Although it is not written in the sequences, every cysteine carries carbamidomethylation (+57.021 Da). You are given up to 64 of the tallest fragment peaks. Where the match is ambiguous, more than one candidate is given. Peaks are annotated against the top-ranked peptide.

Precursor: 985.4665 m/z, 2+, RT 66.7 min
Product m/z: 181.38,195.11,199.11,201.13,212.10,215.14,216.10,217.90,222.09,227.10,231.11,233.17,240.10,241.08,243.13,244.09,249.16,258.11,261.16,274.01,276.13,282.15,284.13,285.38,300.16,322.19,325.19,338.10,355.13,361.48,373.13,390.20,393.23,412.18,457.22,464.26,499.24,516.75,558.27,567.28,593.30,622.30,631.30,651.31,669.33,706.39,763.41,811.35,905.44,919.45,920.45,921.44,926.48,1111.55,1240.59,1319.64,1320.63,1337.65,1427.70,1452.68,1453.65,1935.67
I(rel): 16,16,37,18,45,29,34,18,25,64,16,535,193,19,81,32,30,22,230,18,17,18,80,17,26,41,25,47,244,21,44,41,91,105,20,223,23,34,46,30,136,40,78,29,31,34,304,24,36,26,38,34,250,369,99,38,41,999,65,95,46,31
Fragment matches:
322.19  y2
393.23  y3
464.26  y4
593.30  y5
706.39  y6
763.41  y7
926.48  y8
1111.55  y10
1240.59  y11
1337.65  y12
669.33  y12++
1452.68  y13
261.16  b2
390.20  b3
1319.64  y12-H2O
1320.63  y12-NH3
233.17  a2
199.11  internal PE-CO
215.14  internal IE-CO
216.10  internal QD-CO
227.10  internal PE
240.10  internal EQ-H2O
243.13  internal IE
244.09  internal QD
258.11  internal EQ
282.15  internal GLE-H2O
284.13  internal PEG
300.16  internal GLE
355.13  internal EQD-H2O
373.13  internal EQD
412.18  internal PEGQ
Suggested sequence: FIEQDPEGQYGLEAAFR 99%
PTMs: none; Precursor mass error: -1.7 ppm; Share of listed intensity explained: 83%; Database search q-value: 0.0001; Observed mass: 1968.918 Da; Residues whose order the peaks leave open: F1-I2, G8-Q9, F16-R17

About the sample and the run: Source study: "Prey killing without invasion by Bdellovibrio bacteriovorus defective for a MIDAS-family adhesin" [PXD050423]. Conditions of this sample: organism: Escherichia coli prey with Bdellovibrio bacteriovorus predator; strain: B. bacteriovorus HD100 Δbd0875 on E. coli S17-1; material: empty bdelloplasts enriched by Percoll gradient; genotype: predator deletion of bd0875 (MIDAS adhesin). The proteins underwent trypsin digestion. Fragment spectra were generated by HCD and measured on Q Exactive.